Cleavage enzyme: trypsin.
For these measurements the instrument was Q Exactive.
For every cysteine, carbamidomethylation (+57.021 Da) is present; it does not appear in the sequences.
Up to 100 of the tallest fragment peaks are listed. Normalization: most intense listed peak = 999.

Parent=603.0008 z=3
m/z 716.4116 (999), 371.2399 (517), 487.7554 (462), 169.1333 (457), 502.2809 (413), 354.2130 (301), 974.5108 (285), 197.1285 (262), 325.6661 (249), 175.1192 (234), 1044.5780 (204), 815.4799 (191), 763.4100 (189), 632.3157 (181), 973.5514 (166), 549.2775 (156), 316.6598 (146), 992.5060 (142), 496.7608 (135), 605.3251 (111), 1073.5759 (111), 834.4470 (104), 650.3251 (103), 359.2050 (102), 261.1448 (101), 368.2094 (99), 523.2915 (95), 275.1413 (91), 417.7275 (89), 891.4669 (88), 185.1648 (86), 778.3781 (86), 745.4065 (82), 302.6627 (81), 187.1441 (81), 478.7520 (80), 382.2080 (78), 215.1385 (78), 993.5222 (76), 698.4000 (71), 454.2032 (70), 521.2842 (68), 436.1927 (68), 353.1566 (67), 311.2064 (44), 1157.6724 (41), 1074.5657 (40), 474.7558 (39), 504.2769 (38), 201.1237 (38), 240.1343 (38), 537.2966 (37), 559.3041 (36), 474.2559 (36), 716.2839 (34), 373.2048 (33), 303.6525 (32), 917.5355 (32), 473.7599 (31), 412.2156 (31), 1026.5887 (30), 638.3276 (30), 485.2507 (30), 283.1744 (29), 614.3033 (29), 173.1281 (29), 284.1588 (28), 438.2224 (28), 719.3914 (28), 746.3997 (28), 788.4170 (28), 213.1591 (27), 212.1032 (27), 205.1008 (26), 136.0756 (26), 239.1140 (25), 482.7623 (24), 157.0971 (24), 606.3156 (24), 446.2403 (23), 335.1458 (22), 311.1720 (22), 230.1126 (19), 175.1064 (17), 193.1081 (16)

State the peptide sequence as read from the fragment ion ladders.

The neutral mass of the precursor (m/z 603.0008, 3+) is 1805.981 Da.

y series, C-terminal end first, starting from the mass of water plus a proton (19.018):
y1 175.1192: +156.1014 = R
y3 371.2399: +196.1207 = possibly P + V
y4 502.2809: +131.0410 = M
y6 716.4116: +214.1307 = possibly L/I + T
y7 815.4799: +99.0683 = V
y9 973.5514: +158.0715 = possibly A + S, or G + T
y10 1044.5780: +71.0266 = A
y11 1157.6724: +113.0944 = L/I
Gap from the last y ion to MH+: 649.32 = an unread stretch

We read the b series from the N-terminus, starting from a proton (1.007):
b2 197.1285: +196.1212 = possibly P + V
b3 284.1588: +87.0303 = S
b4 412.2156: +128.0568 = Q
b5 549.2775: +137.0619 = H
b6 650.3251: +101.0476 = T
b7 763.4100: +113.0849 = L/I
b8 834.4470: +71.0370 = A
b9 891.4669: +57.0199 = G
b10 992.5060: +101.0391 = T

Together the steps give [gap 196.1212]SQHTLAGTV[gap 214.1307]M[gap 196.1207]R, with each open stretch written as its mass. Any L could be I.

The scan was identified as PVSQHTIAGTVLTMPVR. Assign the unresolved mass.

- PV: calculated 196.121, observed 196.1212
- LT: calculated 214.132, observed 214.1307
- PV: calculated 196.121, observed 196.1207
Total: 1805.982 Da calculated, 1805.981 Da from the precursor.

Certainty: very strong
Ion assignments:
- a2+, 169.1333
- int. TV-CO, 173.1281
- y1+, 175.1192
- int. VL-CO, 185.1648
- int. TI-CO, 187.1441
- b2+, 197.1285
- int. TV, 201.1237
- int. AGT-H2O, 212.1032
- int. VL, 213.1591
- int. TI, 215.1385
- int. AGT, 230.1126
- int. HT, 239.1140
- b5++, 275.1413
- b3+, 284.1588
- b6-H2O++, 316.6598
- b6++, 325.6661
- int. SQH-H2O, 335.1458
- int. SQH, 353.1566
- y3-NH3+, 354.2130
- y3+, 371.2399
- b7-H2O++, 373.2048
- b7++, 382.2080
- b4+, 412.2156
- b8++, 417.7275
- b9++, 446.2403
- int. SQHT, 454.2032
- y4-NH3+, 485.2507
- b10-H2O++, 487.7554
- b10++, 496.7608
- y4+, 502.2809
- a5+, 521.2842
- b5+, 549.2775
- b6-H2O+, 632.3157
- b6+, 650.3251
- y6+, 716.4116
- b7+, 763.4100
- y7+, 815.4799
- b8+, 834.4470
- b9+, 891.4669
- y9+, 973.5514
- b10-H2O+, 974.5108
- b10+, 992.5060
- b10+ isotope, 993.5222
- y10+, 1044.5780
- b11-H2O+, 1073.5759
- b11-NH3+, 1074.5657
- y11+, 1157.6724